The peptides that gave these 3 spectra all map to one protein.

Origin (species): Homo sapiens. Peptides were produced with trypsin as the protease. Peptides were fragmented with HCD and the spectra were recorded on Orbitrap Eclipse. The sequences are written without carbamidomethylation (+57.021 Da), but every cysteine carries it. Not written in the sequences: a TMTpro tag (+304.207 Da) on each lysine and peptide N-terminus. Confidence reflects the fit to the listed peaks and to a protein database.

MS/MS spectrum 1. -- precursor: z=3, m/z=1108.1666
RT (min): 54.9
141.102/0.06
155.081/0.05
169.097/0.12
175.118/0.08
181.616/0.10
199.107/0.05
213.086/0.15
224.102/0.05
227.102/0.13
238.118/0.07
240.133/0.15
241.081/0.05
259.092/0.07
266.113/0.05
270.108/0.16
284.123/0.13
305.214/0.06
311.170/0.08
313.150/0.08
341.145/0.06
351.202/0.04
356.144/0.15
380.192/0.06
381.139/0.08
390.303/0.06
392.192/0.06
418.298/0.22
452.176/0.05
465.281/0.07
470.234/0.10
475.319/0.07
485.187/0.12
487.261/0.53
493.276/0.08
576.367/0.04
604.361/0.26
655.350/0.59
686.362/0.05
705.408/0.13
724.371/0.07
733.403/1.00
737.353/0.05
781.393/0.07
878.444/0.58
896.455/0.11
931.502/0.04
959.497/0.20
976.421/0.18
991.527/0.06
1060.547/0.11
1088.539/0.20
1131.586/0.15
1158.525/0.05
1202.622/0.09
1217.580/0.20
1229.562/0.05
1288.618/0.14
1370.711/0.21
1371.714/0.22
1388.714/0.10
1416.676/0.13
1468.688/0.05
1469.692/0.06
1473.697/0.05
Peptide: LGEEPEEEAQGPDAPAAAS(ph)LPGS(ph)PAPSQR
Estimated confidence: 99%
Interpreted peaks:
141.102/0.06 (int(AP-CO))
155.081/0.05 (int(GP))
169.097/0.12 (int(AP))
175.118/0.08 (y1)
181.616/0.10 (unassigned)
199.107/0.05 (int(EP-CO))
213.086/0.15 (int(PD))
224.102/0.05 (unassigned)
227.102/0.13 (int(EP))
238.118/0.07 (unassigned)
240.133/0.15 (int(APA))
241.081/0.05 (int(EE-H2O))
259.092/0.07 (int(EE))
266.113/0.05 (unassigned)
270.108/0.16 (int(GPD))
284.123/0.13 (int(PDA))
305.214/0.06 (whole tag)
311.170/0.08 (int(APAA))
313.150/0.08 (int(PSQ))
341.145/0.06 (int(GPDA))
351.202/0.04 (unassigned)
356.144/0.15 (int(EEP))
380.192/0.06 (unassigned)
381.139/0.08 (unassigned)
390.303/0.06 (a1)
392.192/0.06 (unassigned)
418.298/0.22 (b1)
452.176/0.05 (unassigned)
465.281/0.07 (unassigned)
470.234/0.10 (y4-NH3)
475.319/0.07 (b2)
485.187/0.12 (int(EEPE))
487.261/0.53 (y4)
493.276/0.08 (unassigned)
576.367/0.04 (a3)
604.361/0.26 (b3)
655.350/0.59 (y6)
686.362/0.05 (unassigned)
705.408/0.13 (a4)
724.371/0.07 (y7-H3PO4)
733.403/1.00 (b4)
737.353/0.05 (unassigned)
781.393/0.07 (y8-H3PO4)
878.444/0.58 (y9-H3PO4)
896.455/0.11 (unassigned)
931.502/0.04 (a6)
959.497/0.20 (b6)
976.421/0.18 (y9)
991.527/0.06 (y10-H3PO4)
1060.547/0.11 (a7)
1088.539/0.20 (b7)
1131.586/0.15 (unassigned)
1158.525/0.05 (y11-H3PO4)
1202.622/0.09 (unassigned)
1217.580/0.20 (b8)
1229.562/0.05 (y12-H3PO4)
1288.618/0.14 (b9)
1370.711/0.21 (unassigned)
1371.714/0.22 (unassigned)
1388.714/0.10 (unassigned)
1416.676/0.13 (b10)
1468.688/0.05 (y15-H3PO4)
1469.692/0.06 (y15-H3PO4 isotope)
1473.697/0.05 (b11)

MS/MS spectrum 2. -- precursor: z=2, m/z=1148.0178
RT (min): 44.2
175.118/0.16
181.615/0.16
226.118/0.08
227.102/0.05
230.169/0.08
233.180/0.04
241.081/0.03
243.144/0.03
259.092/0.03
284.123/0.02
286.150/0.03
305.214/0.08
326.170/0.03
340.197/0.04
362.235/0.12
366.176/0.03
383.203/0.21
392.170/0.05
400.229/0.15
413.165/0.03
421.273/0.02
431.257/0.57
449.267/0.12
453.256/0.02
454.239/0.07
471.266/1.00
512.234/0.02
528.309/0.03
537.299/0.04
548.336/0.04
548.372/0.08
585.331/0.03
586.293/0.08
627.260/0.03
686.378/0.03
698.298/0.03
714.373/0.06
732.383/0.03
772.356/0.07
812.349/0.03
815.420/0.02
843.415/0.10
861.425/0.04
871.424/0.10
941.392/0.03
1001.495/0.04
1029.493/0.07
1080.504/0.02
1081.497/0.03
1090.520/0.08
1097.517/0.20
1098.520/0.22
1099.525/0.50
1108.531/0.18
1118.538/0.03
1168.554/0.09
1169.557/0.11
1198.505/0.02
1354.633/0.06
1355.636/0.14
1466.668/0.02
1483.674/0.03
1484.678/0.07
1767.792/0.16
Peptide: GS(ph)PGEEWAPEVGEDAPQR
Estimated confidence: 99%
Interpreted peaks:
175.118/0.16 (y1)
181.615/0.16 (unassigned)
226.118/0.08 (int(PQ))
227.102/0.05 (int(PE))
230.169/0.08 (unassigned)
233.180/0.04 (unassigned)
241.081/0.03 (int(EE-H2O))
243.144/0.03 (unassigned)
259.092/0.03 (int(EE))
284.123/0.02 (int(PGE))
286.150/0.03 (y2-NH3)
305.214/0.08 (whole tag)
326.170/0.03 (int(PEV))
340.197/0.04 (unassigned)
362.235/0.12 (b1)
366.176/0.03 (unassigned)
383.203/0.21 (y3-NH3)
392.170/0.05 (unassigned)
400.229/0.15 (y3)
413.165/0.03 (int(PGEE))
421.273/0.02 (unassigned)
431.257/0.57 (b2-H3PO4)
449.267/0.12 (unassigned)
453.256/0.02 (y4-H2O)
454.239/0.07 (y4-NH3)
471.266/1.00 (y4)
512.234/0.02 (int(PEVGE))
528.309/0.03 (b3-H3PO4)
537.299/0.04 (unassigned)
548.336/0.04 (unassigned)
548.372/0.08 (unassigned)
585.331/0.03 (b4-H3PO4)
586.293/0.08 (y5)
627.260/0.03 (int(PEVGED))
686.378/0.03 (unassigned)
698.298/0.03 (unassigned)
714.373/0.06 (b5-H3PO4)
732.383/0.03 (unassigned)
772.356/0.07 (y7)
812.349/0.03 (b5)
815.420/0.02 (unassigned)
843.415/0.10 (b6-H3PO4)
861.425/0.04 (unassigned)
871.424/0.10 (y8)
941.392/0.03 (b6)
1001.495/0.04 (unassigned)
1029.493/0.07 (b7-H3PO4)
1080.504/0.02 (unassigned)
1081.497/0.03 (unassigned)
1090.520/0.08 (unassigned)
1097.517/0.20 (y10)
1098.520/0.22 (y10 isotope)
1099.525/0.50 (unassigned)
1108.531/0.18 (unassigned)
1118.538/0.03 (unassigned)
1168.554/0.09 (y11)
1169.557/0.11 (y11 isotope)
1198.505/0.02 (b8)
1354.633/0.06 (y12)
1355.636/0.14 (unassigned)
1466.668/0.02 (unassigned)
1483.674/0.03 (y13)
1484.678/0.07 (unassigned)
1767.792/0.16 (unassigned)

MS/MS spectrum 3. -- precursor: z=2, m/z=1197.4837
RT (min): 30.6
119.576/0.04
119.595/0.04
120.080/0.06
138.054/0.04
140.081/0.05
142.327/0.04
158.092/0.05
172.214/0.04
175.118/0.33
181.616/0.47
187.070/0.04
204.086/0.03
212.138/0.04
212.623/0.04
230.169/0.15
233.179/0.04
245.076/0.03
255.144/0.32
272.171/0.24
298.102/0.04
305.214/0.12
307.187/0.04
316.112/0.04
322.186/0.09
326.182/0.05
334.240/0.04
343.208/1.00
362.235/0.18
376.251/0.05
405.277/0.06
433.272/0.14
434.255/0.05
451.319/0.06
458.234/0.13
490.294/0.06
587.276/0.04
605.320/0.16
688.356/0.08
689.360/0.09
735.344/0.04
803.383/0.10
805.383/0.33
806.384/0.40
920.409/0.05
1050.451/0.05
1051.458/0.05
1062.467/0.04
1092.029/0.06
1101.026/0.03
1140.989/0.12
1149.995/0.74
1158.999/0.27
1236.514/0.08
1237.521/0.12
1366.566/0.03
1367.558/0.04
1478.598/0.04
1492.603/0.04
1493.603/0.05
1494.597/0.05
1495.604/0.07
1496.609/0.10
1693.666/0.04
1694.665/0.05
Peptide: GAGDT(ph)DEEGEEDAFEDAPR
Estimated confidence: 99%
Interpreted peaks:
119.576/0.04 (unassigned)
119.595/0.04 (unassigned)
120.080/0.06 (immonium F)
138.054/0.04 (unassigned)
140.081/0.05 (unassigned)
142.327/0.04 (unassigned)
158.092/0.05 (y1-NH3)
172.214/0.04 (unassigned)
175.118/0.33 (y1)
181.616/0.47 (unassigned)
187.070/0.04 (int(EG))
204.086/0.03 (unassigned)
212.138/0.04 (unassigned)
212.623/0.04 (unassigned)
230.169/0.15 (unassigned)
233.179/0.04 (unassigned)
245.076/0.03 (int(DE))
255.144/0.32 (y2-NH3)
272.171/0.24 (y2)
298.102/0.04 (int(EEG-H2O))
305.214/0.12 (whole tag)
307.187/0.04 (unassigned)
316.112/0.04 (int(EEG))
322.186/0.09 (unassigned)
326.182/0.05 (y3-NH3)
334.240/0.04 (a1)
343.208/1.00 (y3)
362.235/0.18 (b1)
376.251/0.05 (unassigned)
405.277/0.06 (a2)
433.272/0.14 (b2)
434.255/0.05 (unassigned)
451.319/0.06 (unassigned)
458.234/0.13 (y4)
490.294/0.06 (b3)
587.276/0.04 (y5)
605.320/0.16 (b4)
688.356/0.08 (b5-H3PO4)
689.360/0.09 (unassigned)
735.344/0.04 (unassigned)
803.383/0.10 (b6-H3PO4)
805.383/0.33 (y7)
806.384/0.40 (unassigned)
920.409/0.05 (y8)
1050.451/0.05 (unassigned)
1051.458/0.05 (unassigned)
1062.467/0.04 (unassigned)
1092.029/0.06 (unassigned)
1101.026/0.03 (unassigned)
1140.989/0.12 (unassigned)
1149.995/0.74 (unassigned)
1158.999/0.27 (unassigned)
1236.514/0.08 (unassigned)
1237.521/0.12 (unassigned)
1366.566/0.03 (unassigned)
1367.558/0.04 (unassigned)
1478.598/0.04 (unassigned)
1492.603/0.04 (unassigned)
1493.603/0.05 (y13)
1494.597/0.05 (y13 isotope)
1495.604/0.07 (y13 2nd isotope)
1496.609/0.10 (y13 3rd isotope)
1693.666/0.04 (unassigned)
1694.665/0.05 (unassigned)

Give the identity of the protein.
Formin-2 (FMN2, Q9NZ56).